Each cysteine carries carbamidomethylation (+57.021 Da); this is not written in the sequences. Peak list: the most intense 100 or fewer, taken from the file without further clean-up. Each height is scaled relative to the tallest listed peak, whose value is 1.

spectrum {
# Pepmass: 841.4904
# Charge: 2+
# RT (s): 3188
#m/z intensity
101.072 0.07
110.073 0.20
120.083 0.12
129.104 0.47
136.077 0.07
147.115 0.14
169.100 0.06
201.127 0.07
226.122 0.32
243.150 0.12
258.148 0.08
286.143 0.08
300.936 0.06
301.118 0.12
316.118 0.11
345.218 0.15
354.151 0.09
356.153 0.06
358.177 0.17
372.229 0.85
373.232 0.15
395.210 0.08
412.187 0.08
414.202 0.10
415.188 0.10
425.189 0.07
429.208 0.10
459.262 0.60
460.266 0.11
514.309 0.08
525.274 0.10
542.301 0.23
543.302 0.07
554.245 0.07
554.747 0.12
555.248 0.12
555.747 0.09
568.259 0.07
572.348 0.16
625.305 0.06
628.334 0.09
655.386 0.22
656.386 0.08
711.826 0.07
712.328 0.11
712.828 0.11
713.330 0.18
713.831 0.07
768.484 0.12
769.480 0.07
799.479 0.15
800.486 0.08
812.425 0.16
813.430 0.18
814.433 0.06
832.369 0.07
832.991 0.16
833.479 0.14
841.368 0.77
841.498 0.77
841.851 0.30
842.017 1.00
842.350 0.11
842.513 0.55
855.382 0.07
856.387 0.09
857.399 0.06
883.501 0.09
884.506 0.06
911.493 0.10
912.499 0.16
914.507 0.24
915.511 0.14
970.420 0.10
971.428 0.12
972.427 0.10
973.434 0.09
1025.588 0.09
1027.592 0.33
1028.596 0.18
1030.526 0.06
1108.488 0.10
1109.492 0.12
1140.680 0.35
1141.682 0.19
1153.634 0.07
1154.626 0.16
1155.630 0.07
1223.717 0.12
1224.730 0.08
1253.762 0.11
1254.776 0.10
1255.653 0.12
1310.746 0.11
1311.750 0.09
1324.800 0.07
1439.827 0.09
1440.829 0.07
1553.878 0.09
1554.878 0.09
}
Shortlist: {"KNDALLLDNIISPQK": "99%"}
Precursor mass error: +15.0 ppm; Share of listed intensity explained: 46%; Protein: PepSY domain-containing protein (RAK27_13090, A0AAW9JVG5); Location: 140-154; Taxon: Carnobacterium maltaromaticum; Neutral mass: 1680.966 Da; Order not fixed by the main ion series: N9-I10, P13-Q14
Peaks accounted for: 147.115 y(1), 372.229 y(3), 459.262 y(4), 572.348 y(5), 799.479 y(7), 914.507 y(8), 1027.592 y(9), 1140.680 y(10), 1253.762 y(11), 1324.800 y(12), 1439.827 y(13), 1553.878 y(14), 243.150 b(2), 358.177 b(3), 542.301 b(5), 655.386 b(6), 883.501 b(8), 1223.717 b(11), 1310.746 b(12), 129.104 y(1)-H2O, 258.148 y(2)-NH3, 226.122 b(2)-NH3, 412.187 b(4)-NH3, 525.274 b(5)-NH3, 514.309 a(5), 201.127 int. IS, 301.118 int. NDA, 414.202 int. NDAL, 101.072 Imm-Q, 373.232 y(3) isotope, 460.266 y(4) isotope, 543.302 b(5) isotope, 656.386 b(6) isotope, 800.486 y(7) isotope, 884.506 b(8) isotope, 915.511 y(8) isotope, 1028.596 y(9) isotope, 1141.682 y(10) isotope, 1224.730 b(11) isotope, 1254.776 y(11) isotope, 1311.750 b(12) isotope, 1440.829 y(13) isotope, 1554.878 y(14) isotope

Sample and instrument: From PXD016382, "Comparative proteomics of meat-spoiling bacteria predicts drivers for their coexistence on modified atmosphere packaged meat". Sample details: material: bacterial cells; medium: meat simulation medium; time: exponential growth phase. The sample was digested using trypsin. Instrument: Q Exactive HF-X; fragmentation: HCD.